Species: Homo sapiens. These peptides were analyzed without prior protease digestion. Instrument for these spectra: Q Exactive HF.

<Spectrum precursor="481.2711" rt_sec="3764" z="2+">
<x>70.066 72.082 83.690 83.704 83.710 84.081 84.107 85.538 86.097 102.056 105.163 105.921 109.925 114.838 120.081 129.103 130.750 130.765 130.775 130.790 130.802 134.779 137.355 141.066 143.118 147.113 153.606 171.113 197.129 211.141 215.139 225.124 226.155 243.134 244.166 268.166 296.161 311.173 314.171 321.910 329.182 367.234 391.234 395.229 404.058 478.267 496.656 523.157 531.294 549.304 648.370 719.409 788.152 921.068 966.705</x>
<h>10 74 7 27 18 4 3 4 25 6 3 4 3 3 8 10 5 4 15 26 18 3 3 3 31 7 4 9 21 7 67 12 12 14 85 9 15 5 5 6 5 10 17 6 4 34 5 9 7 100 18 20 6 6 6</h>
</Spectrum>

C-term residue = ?
That is lysine (K).

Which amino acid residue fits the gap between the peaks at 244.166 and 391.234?
The interval measures 147.068 and matches phenylalanine (F), residue mass 147.068.

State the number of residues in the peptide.
9 residues long.

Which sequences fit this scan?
{"ELAVASFPK": "99%"}

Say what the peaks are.
immonium P = 70.066 | immonium V = 72.082 | immonium K-NH3 = 84.081 | immonium L/I = 86.097 | a1 = 102.056 | immonium F = 120.081 | y1-H2O = 129.103 | internal-AV-CO = 143.118 | y1 = 147.113 | internal-AV = 171.113 | a2 = 215.139 | b2-H2O = 225.124 | y2-H2O = 226.155 | b2 = 243.134 | y2 = 244.166 | b3-H2O = 296.161 | b3 = 314.171 | internal-AVAS = 329.182 | y3 = 391.234 | b4-H2O = 395.229 | y4 = 478.267 | y5-H2O = 531.294 | y5 = 549.304 | y6 = 648.370 | y7 = 719.409

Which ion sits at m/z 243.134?
The ion observed at m/z 243.134 is b2. It represents the first 2 residues (EL), charge 1+.

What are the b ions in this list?
b2 and b3.

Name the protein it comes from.
Cytochrome c oxidase subunit 7A2, mitochondrial (COX7A2, P14406), residues 72 to 80.

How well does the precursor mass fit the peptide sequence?
Theoretical m/z = 481.2713, thus error = -0.4 ppm.